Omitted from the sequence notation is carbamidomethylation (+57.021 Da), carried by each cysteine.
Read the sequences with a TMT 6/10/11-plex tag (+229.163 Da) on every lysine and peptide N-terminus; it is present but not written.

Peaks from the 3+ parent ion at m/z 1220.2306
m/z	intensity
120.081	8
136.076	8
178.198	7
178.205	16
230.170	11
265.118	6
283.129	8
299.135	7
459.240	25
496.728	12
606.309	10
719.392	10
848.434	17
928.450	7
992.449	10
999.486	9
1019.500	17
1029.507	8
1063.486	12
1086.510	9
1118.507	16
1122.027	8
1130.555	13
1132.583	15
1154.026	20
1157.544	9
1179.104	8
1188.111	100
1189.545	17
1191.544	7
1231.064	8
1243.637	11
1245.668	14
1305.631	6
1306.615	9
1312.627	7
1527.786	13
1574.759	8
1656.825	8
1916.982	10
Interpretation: AM(+15.99)ANCQAAQGQYVHTGSSGAAATQSLFTASYTY (60%)
Labelled peaks: 283.13: y2; 992.45: b7; 1063.49: b8; 1191.54: b9; 1118.51: b20 2+; 1154.03: b21 2+; 1189.55: b22 2+; 265.12: y2-H2O; 928.45: b7-CH4SO; 999.49: b8-CH4SO; 1312.63: b11-CH4SO; 1574.76: b13-CH4SO; 1231.06: b23-H2O 2+; 120.08: Imm-F; 136.08: Imm-Y; 230.17: intact tag

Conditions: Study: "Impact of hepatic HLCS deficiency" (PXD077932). Organism of origin: Mus musculus. Experimental condition: run type: fraction series; material: liver; genotype: Hlcs floxed; time: 24 h fasted; tmt mix: eGFP-injected control and iCre-injected Hlcs liver knockout; fraction: 1. Digestion: trypsin. The fragmentation method was HCD, and the measurements were made on Orbitrap Fusion Lumos.